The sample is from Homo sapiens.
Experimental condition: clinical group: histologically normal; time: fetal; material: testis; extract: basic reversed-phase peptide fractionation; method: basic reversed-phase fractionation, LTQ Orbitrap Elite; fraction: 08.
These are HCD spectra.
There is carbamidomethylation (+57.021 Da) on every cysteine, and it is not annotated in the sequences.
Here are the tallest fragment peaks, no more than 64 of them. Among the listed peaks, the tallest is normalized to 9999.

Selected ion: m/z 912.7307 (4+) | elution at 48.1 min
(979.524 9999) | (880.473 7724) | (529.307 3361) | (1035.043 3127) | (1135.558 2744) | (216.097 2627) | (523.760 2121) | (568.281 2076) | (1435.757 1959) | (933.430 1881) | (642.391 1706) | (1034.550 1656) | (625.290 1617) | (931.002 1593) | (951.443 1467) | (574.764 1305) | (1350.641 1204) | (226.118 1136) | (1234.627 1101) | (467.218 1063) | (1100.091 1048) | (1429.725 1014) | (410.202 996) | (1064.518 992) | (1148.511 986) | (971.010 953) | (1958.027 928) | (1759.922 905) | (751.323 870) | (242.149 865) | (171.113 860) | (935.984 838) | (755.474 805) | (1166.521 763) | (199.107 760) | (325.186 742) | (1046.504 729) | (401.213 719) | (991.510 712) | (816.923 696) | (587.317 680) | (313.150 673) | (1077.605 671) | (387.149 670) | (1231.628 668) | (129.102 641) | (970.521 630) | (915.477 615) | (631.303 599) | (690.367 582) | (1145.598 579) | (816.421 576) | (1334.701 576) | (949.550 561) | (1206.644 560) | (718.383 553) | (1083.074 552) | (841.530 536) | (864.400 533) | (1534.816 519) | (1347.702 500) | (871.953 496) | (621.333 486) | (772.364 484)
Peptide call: SQPPSQPEDLSLAVLQPTPQVTQEQGHLLPERK (confidence 0.99)
Chemical formula: C159H259N45O53
Calculated mass: 3646.8955 Da
Explained intensity: 66%
Protein match: Pinin (PNN, Q9H307)
Residues: 496-528
Organism: Homo sapiens
Observed mass: 3646.894 Da
Stretches of unproven order: S1-Q2, S5-Q6, P7-S11, L12-A13, L15-Q16, P19-Q20, G26-H27, P30-K33
Fragment assignments:
979.52: y17++
880.47: y15++
529.31: y4
1035.04: y18-NH3++
216.10: b2
1435.76: y12
642.39: y5
1034.55: y18-H2O++
625.29: b6
931.00: y16++
1350.64: b13
226.12: int QP
1100.09: y19++
410.20: b4
1148.51: b11-H2O
971.01: y17-NH3++
1958.03: y17
1759.92: y15
242.15: int LQ
171.11: int AV
755.47: y6
1166.52: b11
199.11: int PT
325.19: int PQV
587.32: y15+++
313.15: b3
1077.61: y9
129.10: y1-H2O
970.52: y17-H2O++
1334.70: y11
949.55: y8
1206.64: y10
718.38: y12++
1534.82: y13
871.95: y15-NH3++